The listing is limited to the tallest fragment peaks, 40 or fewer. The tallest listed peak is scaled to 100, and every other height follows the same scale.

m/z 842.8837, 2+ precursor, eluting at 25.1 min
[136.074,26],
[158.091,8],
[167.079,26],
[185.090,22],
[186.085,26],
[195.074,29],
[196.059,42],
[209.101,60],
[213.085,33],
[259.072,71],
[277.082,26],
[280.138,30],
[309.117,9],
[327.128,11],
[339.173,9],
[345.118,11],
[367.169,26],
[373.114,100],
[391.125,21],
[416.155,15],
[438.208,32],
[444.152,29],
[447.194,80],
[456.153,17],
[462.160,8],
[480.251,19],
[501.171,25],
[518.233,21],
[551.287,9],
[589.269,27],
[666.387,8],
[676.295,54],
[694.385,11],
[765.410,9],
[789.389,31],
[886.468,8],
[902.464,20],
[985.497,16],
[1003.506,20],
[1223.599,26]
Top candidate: EM[+15.9949]NAGYTLISAAHAGY, probability 0.99
PTMs: oxidation on M2
Formula: C73H109N19O25S
Calculated mass: 1683.7563 Da
Error: -2.0 ppm
Share of listed intensity explained: 74%
Measured neutral mass: 1683.753 Da
Stretches of unproven order: E1-M2, G5-Y6, H13-Y16
Identified fragments: b3-H2O at 373.114, y4 at 447.194, b2-H2O at 259.072, internal-AH at 209.101, y7 at 676.295, b2-CH4SO at 213.085, y8 at 789.389, internal-AAH at 280.138, b4-H2O at 444.152, y6 at 589.269, immonium Y at 136.074, internal-SAAH at 367.169, internal-NA at 186.085, y12 at 1223.599, b2 at 277.082, b5-H2O at 501.171, y5 at 518.233, b3 at 391.125, y9 at 902.464, y10 at 1003.506, y10-H2O at 985.497, b3-CH4SO at 327.128, internal-NA-CO at 158.091, b4 at 462.160

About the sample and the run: Three runs acquired in data-dependent mode are present. Protein cleavage by trypsin. The fragments were produced by HCD.